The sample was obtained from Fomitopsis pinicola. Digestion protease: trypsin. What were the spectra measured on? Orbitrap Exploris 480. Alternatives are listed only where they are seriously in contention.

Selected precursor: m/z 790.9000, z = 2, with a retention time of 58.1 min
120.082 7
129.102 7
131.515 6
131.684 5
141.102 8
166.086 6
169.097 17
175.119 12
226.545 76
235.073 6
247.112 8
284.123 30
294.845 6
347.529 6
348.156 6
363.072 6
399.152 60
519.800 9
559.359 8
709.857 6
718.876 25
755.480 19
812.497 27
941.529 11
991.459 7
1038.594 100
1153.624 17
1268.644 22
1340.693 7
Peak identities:
175.12: y1
559.36: y5
755.48: y7
812.50: y8
941.53: y9
1038.59: y10
519.80: y10++
1153.62: y11
1268.64: y12
718.88: y14++
709.86: y14-H2O++
141.10: PA-CO internal
169.10: PA internal
284.12: PAD internal
399.15: PADD internal
Putative peptide: GSPADDPEGPVISAIR
Estimated confidence: confident
Also possible: none
Modified residues: none
Molecular formula: C67H109N19O25
Calculated mass: 1579.7842 Da
Error: +0.8 ppm
Intensity explained: 70%
Residues the ladder does not order: G1-S2, P3-A4, P10-V11, I12-I15